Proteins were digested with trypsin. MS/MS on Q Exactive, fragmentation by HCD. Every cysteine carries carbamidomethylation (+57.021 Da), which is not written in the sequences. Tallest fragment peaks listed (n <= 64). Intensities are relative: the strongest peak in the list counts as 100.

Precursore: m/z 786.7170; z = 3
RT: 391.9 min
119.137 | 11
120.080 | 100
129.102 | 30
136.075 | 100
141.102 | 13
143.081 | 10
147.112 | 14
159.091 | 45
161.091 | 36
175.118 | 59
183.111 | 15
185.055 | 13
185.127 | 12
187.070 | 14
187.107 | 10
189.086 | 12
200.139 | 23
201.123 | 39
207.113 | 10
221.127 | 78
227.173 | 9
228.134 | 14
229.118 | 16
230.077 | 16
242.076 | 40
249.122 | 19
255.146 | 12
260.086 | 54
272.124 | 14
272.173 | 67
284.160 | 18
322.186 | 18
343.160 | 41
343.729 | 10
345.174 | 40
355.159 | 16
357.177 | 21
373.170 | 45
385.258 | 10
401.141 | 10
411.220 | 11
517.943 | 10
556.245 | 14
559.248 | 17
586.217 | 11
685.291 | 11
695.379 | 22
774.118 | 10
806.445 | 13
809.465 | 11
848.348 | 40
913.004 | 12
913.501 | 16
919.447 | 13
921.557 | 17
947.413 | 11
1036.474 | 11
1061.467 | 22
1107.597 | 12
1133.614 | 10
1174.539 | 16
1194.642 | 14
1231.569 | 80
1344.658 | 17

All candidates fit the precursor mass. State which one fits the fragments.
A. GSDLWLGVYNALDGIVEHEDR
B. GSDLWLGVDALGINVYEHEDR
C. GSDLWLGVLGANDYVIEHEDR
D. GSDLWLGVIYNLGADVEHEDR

Candidate B. b and y ions that find a matching peak: 6 for A, 12 for B, 6 for C and 6 for D.

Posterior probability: 99%
Ion assignments: 175.118 = y1; 556.245 = y4; 685.291 = y5; 848.348 = y6; 947.413 = y7; 1061.467 = y8; 1174.539 = y9; 1231.569 = y10; 1344.658 = y11; 260.086 = b3; 373.170 = b4; 559.248 = b5; 242.076 = b3-H2O; 355.159 = b4-H2O; 345.174 = a4; 272.124 = GVD internal; 343.160 = GVDA internal; 357.177 = DALG internal; 136.075 = imm. Y; 159.091 = imm. W